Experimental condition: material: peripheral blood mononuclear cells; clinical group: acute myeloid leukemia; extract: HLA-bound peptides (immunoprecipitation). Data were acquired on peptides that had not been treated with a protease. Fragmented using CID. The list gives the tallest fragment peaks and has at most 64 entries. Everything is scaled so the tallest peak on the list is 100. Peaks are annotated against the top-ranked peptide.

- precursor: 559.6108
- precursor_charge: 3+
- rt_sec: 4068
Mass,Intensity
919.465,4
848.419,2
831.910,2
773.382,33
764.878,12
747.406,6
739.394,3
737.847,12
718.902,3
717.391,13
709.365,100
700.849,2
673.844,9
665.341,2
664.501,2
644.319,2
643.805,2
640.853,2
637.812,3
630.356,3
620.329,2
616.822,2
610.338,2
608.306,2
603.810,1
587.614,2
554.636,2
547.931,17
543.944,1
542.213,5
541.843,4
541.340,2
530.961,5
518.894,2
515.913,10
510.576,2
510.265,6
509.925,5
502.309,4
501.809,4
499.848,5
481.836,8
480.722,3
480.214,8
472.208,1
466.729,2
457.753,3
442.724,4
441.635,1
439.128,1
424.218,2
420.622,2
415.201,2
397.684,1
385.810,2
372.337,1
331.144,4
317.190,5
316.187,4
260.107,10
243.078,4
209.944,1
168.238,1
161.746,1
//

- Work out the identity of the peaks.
  630.356	y(6)
717.391	y(7)
848.419	y(8)
919.465	y(9)
616.822	y(12)^2
673.844	y(13)^2
709.365	y(14)^2
260.107	b(2)
331.144	b(3)
415.201	b(8)^2
480.722	b(9)^2
637.812	b(12)^2
737.847	b(14)^2
608.306	y(12)-NH3^2
665.341	y(13)-NH3^2
700.849	y(14)-NH3^2
764.878	y(15)-NH3^2
243.078	b(2)-NH3
472.208	b(9)-NH3^2

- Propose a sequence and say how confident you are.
  MQANNAKAMSARAEAI [high, 99%]

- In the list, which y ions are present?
  y6, y7, y8, y9, y12, y13 and y14.

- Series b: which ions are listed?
  b2, b3, b8, b9, b12 and b14.

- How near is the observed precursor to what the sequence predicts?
  The theoretical m/z is 559.6117, which gives an error of -1.7 ppm.

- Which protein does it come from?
  Large ribosomal subunit protein eL29 (RPL29, P47914), residues 57 to 72.